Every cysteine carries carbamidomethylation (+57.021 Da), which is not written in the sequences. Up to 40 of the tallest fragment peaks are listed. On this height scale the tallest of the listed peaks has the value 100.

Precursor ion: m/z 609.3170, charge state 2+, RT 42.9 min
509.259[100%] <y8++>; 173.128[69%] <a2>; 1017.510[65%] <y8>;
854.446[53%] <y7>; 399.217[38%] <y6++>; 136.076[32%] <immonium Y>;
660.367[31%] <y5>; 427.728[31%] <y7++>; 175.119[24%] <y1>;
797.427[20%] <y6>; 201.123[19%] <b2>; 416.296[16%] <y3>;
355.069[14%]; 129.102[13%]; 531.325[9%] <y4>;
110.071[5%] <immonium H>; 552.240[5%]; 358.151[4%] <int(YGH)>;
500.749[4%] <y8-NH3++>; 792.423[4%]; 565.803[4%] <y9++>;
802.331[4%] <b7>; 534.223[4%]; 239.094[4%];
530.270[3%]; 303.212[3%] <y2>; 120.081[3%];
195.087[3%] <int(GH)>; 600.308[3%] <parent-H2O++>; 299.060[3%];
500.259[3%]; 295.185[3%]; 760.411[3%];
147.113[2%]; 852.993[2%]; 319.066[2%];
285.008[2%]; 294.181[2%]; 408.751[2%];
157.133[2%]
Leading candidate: SIYGHEDIKR
Assignment confidence: firm
Organism: Homo sapiens; Measured neutral mass: 1216.619 Da; Order not fixed by the main ion series: none

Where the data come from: The sample originates from Homo sapiens. Ion dissociation was performed by HCD.